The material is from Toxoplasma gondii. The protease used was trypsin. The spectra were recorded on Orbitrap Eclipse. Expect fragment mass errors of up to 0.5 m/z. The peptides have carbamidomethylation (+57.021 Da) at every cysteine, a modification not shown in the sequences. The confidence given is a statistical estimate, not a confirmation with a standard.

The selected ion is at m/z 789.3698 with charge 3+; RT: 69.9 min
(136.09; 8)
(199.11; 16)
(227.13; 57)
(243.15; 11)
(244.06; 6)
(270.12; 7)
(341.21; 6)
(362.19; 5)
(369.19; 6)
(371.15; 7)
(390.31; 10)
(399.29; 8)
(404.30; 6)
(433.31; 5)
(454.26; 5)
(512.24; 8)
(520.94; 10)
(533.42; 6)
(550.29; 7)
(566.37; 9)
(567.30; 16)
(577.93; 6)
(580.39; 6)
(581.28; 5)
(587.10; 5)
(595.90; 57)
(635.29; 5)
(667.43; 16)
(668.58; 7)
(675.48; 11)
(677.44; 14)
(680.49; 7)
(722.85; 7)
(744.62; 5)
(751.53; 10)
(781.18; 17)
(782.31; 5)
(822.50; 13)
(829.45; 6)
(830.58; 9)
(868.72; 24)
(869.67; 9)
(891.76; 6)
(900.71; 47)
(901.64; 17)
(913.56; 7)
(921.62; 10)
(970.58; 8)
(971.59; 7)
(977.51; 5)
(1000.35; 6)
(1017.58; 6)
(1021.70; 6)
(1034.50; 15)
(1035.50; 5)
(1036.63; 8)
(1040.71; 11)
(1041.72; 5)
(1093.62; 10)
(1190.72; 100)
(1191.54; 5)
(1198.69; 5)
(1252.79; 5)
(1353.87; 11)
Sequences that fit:
#1 GANQPVPPELESLGM[Oxidation]YSSSSSGR (90%)
Mods: oxidation on M15; Molecular formula: C98H156N28O38S; Precursor error: +0.8 ppm; Bonds covered: 8 of 22; Neutral mass: 2365.088 Da; Order not shown by the fragments: G1-N3, P5-V6, P7-L13, S18-R23
Fragment matches:
580.39 → y6
667.43 → y7
830.58 → y8
977.51 → y9
1034.50 → y10
900.71 → y17^2+
243.15 → b3
371.15 → b4
567.30 → b6
550.29 → b6-NH3
136.09 → imm. Y
668.58 → y7 isotope
1035.50 → y10 isotope